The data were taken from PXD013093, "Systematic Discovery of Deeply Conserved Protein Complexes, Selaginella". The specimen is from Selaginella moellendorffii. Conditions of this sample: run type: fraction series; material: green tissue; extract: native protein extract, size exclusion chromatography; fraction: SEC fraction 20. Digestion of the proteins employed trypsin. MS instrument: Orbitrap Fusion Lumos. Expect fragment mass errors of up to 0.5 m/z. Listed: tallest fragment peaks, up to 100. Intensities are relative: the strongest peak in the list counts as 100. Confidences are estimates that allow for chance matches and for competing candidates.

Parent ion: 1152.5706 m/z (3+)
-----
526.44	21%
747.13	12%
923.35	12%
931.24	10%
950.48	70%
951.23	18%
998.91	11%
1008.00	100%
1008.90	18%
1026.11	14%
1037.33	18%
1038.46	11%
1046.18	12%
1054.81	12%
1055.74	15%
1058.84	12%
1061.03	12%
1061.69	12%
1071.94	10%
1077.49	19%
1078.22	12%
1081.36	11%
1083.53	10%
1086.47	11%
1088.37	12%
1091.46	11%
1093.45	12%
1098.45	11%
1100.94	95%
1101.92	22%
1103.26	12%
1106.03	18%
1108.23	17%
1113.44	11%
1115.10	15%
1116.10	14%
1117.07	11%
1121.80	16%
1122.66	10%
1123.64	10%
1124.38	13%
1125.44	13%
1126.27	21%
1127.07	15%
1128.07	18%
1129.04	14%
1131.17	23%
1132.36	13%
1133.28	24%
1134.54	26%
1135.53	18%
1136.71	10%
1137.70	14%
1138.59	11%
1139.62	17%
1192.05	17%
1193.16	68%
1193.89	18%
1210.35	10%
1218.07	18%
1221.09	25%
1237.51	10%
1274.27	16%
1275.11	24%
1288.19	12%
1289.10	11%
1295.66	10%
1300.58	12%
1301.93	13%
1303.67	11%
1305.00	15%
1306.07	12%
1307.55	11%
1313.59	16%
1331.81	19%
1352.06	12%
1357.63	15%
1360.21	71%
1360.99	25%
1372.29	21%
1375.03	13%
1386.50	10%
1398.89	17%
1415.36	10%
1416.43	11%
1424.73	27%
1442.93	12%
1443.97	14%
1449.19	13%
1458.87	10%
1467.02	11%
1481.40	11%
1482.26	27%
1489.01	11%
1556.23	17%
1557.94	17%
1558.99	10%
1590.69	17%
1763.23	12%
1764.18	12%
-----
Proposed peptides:
1. IYAFNEGNYALWDPNLQSYINSLKDPGPAGK [70%]
Annotated peaks: 526.44 = y(6) | 1083.53 = y(11) | 950.48 = y(18)++ | 1008.00 = y(19)++ | 1100.94 = y(20)++ | 1274.27 = y(23)++ | 1481.40 = y(27)++